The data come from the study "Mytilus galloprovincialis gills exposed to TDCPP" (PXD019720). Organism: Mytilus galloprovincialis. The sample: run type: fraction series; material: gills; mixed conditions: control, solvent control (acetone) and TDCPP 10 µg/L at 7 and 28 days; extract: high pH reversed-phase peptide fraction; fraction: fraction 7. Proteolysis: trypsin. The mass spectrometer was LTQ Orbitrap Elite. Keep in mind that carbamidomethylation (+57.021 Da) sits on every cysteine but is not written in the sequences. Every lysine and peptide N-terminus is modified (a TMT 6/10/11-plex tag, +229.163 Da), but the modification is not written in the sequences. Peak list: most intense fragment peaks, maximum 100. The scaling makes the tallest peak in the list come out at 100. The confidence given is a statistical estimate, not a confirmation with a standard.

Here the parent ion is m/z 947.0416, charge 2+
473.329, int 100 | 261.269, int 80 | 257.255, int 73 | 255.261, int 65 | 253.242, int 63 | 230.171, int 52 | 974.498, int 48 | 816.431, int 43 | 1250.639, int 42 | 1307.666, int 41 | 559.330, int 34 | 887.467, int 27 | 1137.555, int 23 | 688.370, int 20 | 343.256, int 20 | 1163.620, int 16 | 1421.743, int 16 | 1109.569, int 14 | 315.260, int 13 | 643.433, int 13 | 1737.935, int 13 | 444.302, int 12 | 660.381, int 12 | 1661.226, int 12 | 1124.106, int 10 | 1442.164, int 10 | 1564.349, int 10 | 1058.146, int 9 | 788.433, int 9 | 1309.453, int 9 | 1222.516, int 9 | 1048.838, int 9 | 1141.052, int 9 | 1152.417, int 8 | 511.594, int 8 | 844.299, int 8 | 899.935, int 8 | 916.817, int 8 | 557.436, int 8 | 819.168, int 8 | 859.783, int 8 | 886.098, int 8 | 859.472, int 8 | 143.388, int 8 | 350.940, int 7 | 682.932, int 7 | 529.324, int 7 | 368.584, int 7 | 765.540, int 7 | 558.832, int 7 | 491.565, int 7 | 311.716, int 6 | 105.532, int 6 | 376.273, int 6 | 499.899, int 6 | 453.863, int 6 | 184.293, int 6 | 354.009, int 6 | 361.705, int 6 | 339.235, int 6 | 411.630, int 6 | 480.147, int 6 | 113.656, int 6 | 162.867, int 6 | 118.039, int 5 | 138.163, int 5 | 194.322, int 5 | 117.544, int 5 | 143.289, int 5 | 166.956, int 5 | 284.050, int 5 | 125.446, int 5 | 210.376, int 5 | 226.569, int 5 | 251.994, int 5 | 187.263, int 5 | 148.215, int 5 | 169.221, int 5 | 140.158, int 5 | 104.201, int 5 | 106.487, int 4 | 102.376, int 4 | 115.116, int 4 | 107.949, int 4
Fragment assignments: 376.273: y1 +K, 473.329: y2 +P, 643.433: y4 +GL, 343.256: b1 +L, 444.302: b2 +T, 559.330: b3 +D, 688.370: b4 +E, 816.431: b5 +Q, 887.467: b6 +A, 974.498: b7 +S, 1137.555: b8 +Y, 1250.639: b9 +L, 1307.666: b10 +G, 315.260: a1, 660.381: a4, 788.433: a5, 859.472: a6, 1109.569: a8, 230.171: cleaved tag
Best hit: LTDEQASYLGLPK
Match probability: 0.99
Next best: none found
Modifications: only the fixed ones | Chemical formula: C80[13C]8H143N17[15N]2O26 | Monoisotopic mass: 1892.0661 Da | Mass error: +1.4 ppm | Intensity explained: 43% | From protein: Adenosylhomocysteinase (MGAL_10B091492, A0A8B6DSL8) | Protein positions: 410-422 | Species: Mytilus galloprovincialis | Measured neutral mass: 1892.069 Da | Residues whose order the peaks leave open: none